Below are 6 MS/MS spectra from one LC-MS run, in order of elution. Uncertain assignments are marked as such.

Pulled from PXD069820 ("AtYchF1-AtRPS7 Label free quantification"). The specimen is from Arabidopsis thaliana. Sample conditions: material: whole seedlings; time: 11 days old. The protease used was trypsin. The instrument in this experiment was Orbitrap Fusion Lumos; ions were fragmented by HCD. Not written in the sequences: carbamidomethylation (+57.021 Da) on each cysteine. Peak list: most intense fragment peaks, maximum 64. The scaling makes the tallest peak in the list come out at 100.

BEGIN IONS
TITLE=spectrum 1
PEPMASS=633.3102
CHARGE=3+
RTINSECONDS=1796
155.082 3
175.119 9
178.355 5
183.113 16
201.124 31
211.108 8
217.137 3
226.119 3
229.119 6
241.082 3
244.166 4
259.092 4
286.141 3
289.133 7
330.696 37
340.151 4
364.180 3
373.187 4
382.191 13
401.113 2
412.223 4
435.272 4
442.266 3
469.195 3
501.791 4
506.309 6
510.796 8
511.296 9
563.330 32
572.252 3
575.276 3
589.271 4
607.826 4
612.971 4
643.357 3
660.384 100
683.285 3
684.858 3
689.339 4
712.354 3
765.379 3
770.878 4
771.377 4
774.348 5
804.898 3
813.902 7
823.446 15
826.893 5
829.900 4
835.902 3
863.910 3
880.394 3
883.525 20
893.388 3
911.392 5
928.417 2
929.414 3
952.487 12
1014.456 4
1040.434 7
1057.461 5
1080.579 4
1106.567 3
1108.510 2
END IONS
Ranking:
- EVEECKK(+43.01)EYPGAFIR - 45%
- EVEECK(+43.01)KEYPGAFIR - 45%
Same sequence; the site is what is uncertain.
What each peak is, assuming the first:
- internal-PG, 155.08
- y1+, 175.12
- a2+, 201.12
- b2-H2O+, 211.11
- internal-PGA, 226.12
- b2+, 229.12
- internal-EE-H2O, 241.08
- internal-EE, 259.09
- internal-CK, 289.13
- y6++, 330.70
- b3-H2O+, 340.15
- internal-PGAF, 373.19
- y7++, 412.22
- y3+, 435.27
- b4-H2O+, 469.20
- y4+, 506.31
- y5+, 563.33
- y6-NH3+, 643.36
- y6+, 660.38
- y12++, 770.88
- y12++ isotope, 771.38
- y7+, 823.45
- y13-NH3++, 826.89
- b7-H2O+, 928.42
- b7-H2O+ isotope, 929.41
- y8+, 952.49
- b8-H2O+, 1057.46
- y9-NH3+, 1106.57

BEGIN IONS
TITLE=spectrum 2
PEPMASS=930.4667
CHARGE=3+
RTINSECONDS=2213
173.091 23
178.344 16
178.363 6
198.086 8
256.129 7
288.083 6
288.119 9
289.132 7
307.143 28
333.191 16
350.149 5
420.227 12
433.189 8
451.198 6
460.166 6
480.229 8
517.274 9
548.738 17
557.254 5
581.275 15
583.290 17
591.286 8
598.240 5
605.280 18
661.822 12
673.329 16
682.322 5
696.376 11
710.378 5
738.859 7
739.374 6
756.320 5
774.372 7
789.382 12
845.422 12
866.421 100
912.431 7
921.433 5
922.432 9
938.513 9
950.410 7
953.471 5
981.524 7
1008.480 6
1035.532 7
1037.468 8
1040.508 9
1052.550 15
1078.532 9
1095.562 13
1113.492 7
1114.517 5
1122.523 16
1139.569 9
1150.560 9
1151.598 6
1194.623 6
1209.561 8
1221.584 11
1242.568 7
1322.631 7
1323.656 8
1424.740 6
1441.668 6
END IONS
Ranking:
- TADGDEGGKHQLITATVNGGK(+43.01)LYICK - 85%
- something else - 15%
Calculated monoisotopic mass: 2788.3814 Da
What each peak is:
- b2+, 173.09
- internal-DGD, 288.08
- b3+, 288.12
- y2-H2O+, 289.13
- y2+, 307.14
- y3+, 420.23
- b5+, 460.17
- b11++, 548.74
- y4+, 583.29
- b12++, 605.28
- b13++, 661.82
- y5+, 696.38
- b15-H2O++, 738.86
- b16-H2O++, 789.38
- b10-H2O+, 950.41
- y8+, 981.52
- y9-NH3+, 1078.53
- y9+, 1095.56
- y10+, 1194.62
- b12+, 1209.56
- b13+, 1322.63

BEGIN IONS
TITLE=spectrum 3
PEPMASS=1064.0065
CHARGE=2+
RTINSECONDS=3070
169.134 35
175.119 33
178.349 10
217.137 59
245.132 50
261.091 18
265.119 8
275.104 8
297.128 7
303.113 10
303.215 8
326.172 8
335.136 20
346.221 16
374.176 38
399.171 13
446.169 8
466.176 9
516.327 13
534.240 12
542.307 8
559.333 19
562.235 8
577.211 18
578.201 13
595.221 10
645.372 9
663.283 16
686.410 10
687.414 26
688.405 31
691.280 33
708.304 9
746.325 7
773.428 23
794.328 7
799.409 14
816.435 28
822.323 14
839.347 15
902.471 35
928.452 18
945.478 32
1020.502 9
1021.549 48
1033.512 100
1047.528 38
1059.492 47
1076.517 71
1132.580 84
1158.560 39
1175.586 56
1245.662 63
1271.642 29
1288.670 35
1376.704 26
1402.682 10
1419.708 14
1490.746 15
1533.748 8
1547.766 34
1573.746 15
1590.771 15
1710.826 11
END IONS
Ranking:
- LMEYGNMLVMEQENVK(+43.01)R - 85%
- something else - 15%
Calculated monoisotopic mass: 2125.9959 Da
What each peak is:
- y1+, 175.12
- a2+, 217.14
- b2+, 245.13
- internal-ME, 261.09
- internal-GNM, 303.11
- internal-YGN, 335.14
- y2+, 346.22
- b3+, 374.18
- internal-YGNM, 466.18
- y4-NH3+, 542.31
- y4+, 559.33
- b6-NH3+, 691.28
- b6+, 708.30
- y6-NH3+, 799.41
- y6+, 816.44
- b7-NH3+, 822.32
- b7+, 839.35
- y7-NH3+, 928.45
- y7+, 945.48
- y8-NH3+, 1059.49
- y8+, 1076.52
- y9-NH3+, 1158.56
- y9+, 1175.59
- y10-NH3+, 1271.64
- y10+, 1288.67
- y11-NH3+, 1402.68
- y11+, 1419.71
- y12+, 1533.75
- y13-NH3+, 1573.75
- y13+, 1590.77

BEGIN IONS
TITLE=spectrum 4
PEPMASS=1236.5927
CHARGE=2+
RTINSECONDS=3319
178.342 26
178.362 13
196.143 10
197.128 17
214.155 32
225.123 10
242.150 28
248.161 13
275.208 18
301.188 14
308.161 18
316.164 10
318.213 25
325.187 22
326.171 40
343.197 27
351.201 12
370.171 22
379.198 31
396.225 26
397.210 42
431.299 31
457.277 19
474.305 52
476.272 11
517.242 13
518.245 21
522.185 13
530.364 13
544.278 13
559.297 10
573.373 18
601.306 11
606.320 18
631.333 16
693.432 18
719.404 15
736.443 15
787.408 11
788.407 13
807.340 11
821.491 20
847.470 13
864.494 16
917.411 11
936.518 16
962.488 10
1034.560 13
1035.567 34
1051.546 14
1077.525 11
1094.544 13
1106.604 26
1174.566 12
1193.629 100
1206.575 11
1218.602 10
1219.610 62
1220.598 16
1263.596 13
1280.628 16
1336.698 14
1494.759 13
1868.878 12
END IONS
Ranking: unidentified

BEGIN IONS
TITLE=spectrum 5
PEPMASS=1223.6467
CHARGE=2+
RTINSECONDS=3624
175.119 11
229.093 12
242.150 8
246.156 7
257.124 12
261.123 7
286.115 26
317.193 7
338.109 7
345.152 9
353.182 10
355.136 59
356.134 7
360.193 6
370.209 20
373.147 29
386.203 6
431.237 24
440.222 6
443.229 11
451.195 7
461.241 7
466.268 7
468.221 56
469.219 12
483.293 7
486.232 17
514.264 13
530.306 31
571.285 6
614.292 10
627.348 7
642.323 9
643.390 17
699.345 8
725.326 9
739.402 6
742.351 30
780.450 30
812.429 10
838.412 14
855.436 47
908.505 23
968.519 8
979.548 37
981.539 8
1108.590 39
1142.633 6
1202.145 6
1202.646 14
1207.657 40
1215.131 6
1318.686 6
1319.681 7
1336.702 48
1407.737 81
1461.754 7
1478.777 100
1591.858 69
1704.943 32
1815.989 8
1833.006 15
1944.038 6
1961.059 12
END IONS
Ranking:
- (+43.01)-GQGSIQQLLAAEVEAQHIVNAAR - 85%
- something else - 15%
Calculated monoisotopic mass: 2445.2724 Da
What each peak is:
- y1+, 175.12
- b2+, 229.09
- internal-IQ, 242.15
- y2+, 246.16
- internal-QQ, 257.12
- b3+, 286.12
- y3+, 317.19
- a4+, 345.15
- b4-H2O+, 355.14
- internal-IQQ, 370.21
- b4+, 373.15
- internal-QGSI, 386.20
- y4+, 431.24
- b5-H2O+, 468.22
- internal-IQQL, 483.29
- b5+, 486.23
- y5+, 530.31
- b6+, 614.29
- y6+, 643.39
- b7-NH3+, 725.33
- b7+, 742.35
- y7+, 780.45
- b8-NH3+, 838.41
- b8+, 855.44
- y8+, 908.51
- b9+, 968.52
- y9+, 979.55
- y10+, 1108.59
- y11+, 1207.66
- precursor-NH3++, 1215.13
- y12-H2O+, 1318.69
- y12-NH3+, 1319.68
- y12+, 1336.70
- y13+, 1407.74
- y14-NH3+, 1461.75
- y14+, 1478.78
- y15+, 1591.86
- y16+, 1704.94
- y17-NH3+, 1815.99
- y17+, 1833.01
- y18-NH3+, 1944.04
- y18+, 1961.06

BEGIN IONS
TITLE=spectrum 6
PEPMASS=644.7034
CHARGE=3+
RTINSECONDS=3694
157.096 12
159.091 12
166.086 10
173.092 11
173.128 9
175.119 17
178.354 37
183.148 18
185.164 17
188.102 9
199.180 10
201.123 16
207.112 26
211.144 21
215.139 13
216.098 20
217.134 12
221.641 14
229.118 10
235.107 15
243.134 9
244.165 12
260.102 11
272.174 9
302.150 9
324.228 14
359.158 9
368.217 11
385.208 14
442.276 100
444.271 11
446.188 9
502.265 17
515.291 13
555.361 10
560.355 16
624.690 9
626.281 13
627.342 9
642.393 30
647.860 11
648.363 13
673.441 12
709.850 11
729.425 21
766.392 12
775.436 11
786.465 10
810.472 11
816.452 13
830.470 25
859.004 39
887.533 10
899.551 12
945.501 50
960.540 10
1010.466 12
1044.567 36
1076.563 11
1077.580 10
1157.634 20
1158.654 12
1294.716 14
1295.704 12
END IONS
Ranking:
- (+43.01)-ATPLIVHLVDTSSLPLGR - 80%
- something else - 20%
What each peak is:
- internal-SL-CO, 173.13
- y1+, 175.12
- internal-PL-CO, 183.15
- a2+, 188.10
- internal-SL, 201.12
- internal-PL, 211.14
- b2+, 216.10
- y4++, 221.64
- internal-PLI, 324.23
- internal-SSLP, 385.21
- y4+, 442.28
- y5+, 555.36
- internal-PLIVH, 560.36
- y6+, 642.39
- y12++, 647.86
- y12++ isotope, 648.36
- internal-PLIVHL, 673.44
- y7+, 729.43
- b7+, 775.44
- y15++, 810.47
- y8+, 830.47
- y16++, 859.00
- y9+, 945.50
- y10+, 1044.57
- y12+, 1294.72